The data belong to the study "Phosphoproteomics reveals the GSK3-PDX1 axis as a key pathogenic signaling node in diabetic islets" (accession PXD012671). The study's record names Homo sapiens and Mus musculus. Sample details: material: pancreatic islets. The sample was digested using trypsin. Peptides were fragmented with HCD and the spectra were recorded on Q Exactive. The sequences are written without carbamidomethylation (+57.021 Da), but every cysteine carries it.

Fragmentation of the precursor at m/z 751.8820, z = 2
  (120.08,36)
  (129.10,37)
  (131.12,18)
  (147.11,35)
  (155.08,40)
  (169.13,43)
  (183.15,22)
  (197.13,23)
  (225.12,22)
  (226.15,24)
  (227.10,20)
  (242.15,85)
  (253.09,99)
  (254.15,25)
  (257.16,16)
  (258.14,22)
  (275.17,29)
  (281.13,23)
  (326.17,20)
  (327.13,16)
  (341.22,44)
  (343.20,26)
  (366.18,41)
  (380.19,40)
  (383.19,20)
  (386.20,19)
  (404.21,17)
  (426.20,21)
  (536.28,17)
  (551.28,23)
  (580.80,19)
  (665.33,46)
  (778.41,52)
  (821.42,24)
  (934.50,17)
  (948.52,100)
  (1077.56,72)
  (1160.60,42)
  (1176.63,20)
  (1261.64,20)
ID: GDGPVQ(+0.98)GIINFEQK (prob. 0.99)
Elemental formula: C66H103N17O23 | Precursor error: +5.4 ppm | Intensity explained: 50% | Cleavages seen: 9 of 13 | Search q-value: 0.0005 | From protein: Superoxide dismutase [Cu-Zn] (SOD1, P00441) | Location: 11-24 | Organism: Homo sapiens | Residues whose order the peaks leave open: G1-P4, G7-I8
Annotated peaks: 147.11: y1, 275.17: y2, 404.21: y3, 551.28: y4, 665.33: y5, 778.41: y6, 948.52: y8, 1077.56: y9, 1176.63: y10, 327.13: b4, 426.20: b5, 129.10: y1-H2O, 257.16: y2-H2O, 258.14: y2-NH3, 386.20: y3-H2O, 254.15: int GPV, 326.17: int PVQ(+0.98), 341.22: int IIN, 383.19: int GPVQ(+0.98), 120.08: immonium F